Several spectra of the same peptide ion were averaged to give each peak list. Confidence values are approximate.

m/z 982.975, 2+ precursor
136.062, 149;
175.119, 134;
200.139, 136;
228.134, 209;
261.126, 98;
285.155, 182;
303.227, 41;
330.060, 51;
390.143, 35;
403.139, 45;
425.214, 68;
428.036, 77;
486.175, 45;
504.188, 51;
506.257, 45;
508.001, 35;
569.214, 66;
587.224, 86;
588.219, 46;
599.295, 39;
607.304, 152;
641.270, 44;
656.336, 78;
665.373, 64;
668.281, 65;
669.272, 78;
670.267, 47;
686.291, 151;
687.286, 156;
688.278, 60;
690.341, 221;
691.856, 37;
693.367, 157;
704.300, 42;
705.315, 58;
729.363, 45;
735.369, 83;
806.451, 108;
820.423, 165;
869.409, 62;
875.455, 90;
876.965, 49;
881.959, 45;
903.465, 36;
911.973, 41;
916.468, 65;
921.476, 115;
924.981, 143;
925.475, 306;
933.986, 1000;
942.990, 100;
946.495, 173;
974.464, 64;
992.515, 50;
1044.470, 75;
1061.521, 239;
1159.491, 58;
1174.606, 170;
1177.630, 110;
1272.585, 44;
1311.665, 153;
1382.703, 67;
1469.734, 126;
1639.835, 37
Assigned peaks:
y1	175.119
a2	200.139
b2	228.134
b3	285.155
y4	506.257
y5	607.304
y12-H3PO4^2	656.336
a7	665.373
y6-H3PO4	690.341
y13-H3PO4^2	691.856
b7	693.367
y14-H3PO4^2	735.369
b8	806.451
y16-H3PO4^2	820.423
y16^2	869.409
y8-H3PO4	875.455
y17-H3PO4^2	876.965
b9-H2O	903.465
b9	921.476
precursor-H3PO4^2	933.986
y9-H3PO4	946.495
precursor-NH3^2	974.464
b10	992.515
y9	1044.470
y10-H3PO4	1061.521
y10	1159.491
y11-H3PO4	1174.606
b12	1177.630
y11	1272.585
y12-H3PO4	1311.665
y13-H3PO4	1382.703
y14-H3PO4	1469.734
y16-H3PO4	1639.835
Best hit: NIGISAHIDAGKT[+79.9663]TTTER [70%] or NIGISAHIDAGKTT[+79.9663]TTER [25%]
Localization is not certain.
From protein: Elongation factor G (fusA, P0A6M8)

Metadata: Organism of origin: Escherichia coli. Peptide fragmentation: HCD.